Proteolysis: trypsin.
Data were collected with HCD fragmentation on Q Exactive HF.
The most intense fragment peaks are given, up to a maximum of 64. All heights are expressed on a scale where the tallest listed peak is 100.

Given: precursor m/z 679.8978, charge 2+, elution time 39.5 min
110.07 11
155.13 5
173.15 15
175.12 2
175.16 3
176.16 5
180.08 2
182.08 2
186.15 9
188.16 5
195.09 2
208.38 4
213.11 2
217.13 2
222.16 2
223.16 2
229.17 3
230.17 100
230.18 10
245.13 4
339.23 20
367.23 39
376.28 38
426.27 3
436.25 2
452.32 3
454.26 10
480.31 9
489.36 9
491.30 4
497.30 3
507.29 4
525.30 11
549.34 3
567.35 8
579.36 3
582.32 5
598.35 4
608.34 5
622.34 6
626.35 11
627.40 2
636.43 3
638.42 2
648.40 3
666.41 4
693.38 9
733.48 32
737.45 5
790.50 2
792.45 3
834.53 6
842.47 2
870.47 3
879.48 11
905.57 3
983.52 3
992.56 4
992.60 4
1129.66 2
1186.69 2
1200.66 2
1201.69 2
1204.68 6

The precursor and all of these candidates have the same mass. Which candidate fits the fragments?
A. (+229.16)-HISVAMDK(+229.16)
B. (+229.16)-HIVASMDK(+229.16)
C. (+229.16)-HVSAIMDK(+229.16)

Answer: A
Matches (b and y ions) = 13 for A, 9 for B and 7 for C.

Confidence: high, 99%
Ions assigned: 110.07 imm(H) | 230.17 whole tag | 339.23 a1 | 367.23 b1 | 376.28 y1 | 452.32 a2 | 480.31 b2 | 491.30 y2 | 549.34 b3-H2O | 567.35 b3 | 622.34 y3 | 638.42 a4 | 648.40 b4-H2O | 666.41 b4 | 693.38 y4 | 737.45 b5 | 792.45 y5 | 879.48 y6 | 983.52 b7 | 992.56 y7